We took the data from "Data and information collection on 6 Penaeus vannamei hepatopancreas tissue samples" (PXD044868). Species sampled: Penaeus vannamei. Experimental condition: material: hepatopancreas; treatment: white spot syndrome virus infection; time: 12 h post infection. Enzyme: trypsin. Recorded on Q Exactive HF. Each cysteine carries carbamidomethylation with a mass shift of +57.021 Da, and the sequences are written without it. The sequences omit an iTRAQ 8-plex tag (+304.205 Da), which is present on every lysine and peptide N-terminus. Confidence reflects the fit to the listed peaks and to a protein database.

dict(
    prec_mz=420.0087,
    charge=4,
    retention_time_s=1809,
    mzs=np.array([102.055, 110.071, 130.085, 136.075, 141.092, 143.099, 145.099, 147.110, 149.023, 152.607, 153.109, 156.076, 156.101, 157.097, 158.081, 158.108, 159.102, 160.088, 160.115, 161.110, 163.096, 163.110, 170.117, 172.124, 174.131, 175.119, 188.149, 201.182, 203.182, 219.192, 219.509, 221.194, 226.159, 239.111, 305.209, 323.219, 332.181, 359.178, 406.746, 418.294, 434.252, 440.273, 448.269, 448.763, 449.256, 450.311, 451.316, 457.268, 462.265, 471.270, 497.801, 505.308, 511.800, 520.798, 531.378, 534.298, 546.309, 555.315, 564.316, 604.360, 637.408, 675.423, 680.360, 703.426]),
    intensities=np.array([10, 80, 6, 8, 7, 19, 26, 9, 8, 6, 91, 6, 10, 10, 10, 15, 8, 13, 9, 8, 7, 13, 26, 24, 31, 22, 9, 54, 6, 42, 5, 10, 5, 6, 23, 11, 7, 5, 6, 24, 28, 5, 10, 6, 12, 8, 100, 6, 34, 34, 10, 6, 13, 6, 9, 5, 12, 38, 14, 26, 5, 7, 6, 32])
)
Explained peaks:
- 451.316: y1 +K
- 226.159: y1^2
- 637.408: y3 +SV
- 434.252: b1 +E
- 604.360: b3 +LG
- 703.426: b4 +V
- 471.270: b6^2 +HT
- 520.798: b7^2 +V
- 564.316: b8^2 +S
- 462.265: b6-18^2
- 511.800: b7-18^2
- 555.315: b8-18^2
- 102.055: imm(E)
- 110.071: imm(H)
- 305.209: cleaved tag
Best candidate: ELGVHTVSVK
Est. probability: 0.99
Competing matches: none found
Mods: only the fixed ones
Formula: C61[13C]14H129N19[15N]2O21
Calculated mass: 1676.0082 Da
Bond coverage: 7 of 9
Protein: Putative filamin-A isoform X4 (C7M84_021889, A0A3R7Q393)
Protein positions: 479-488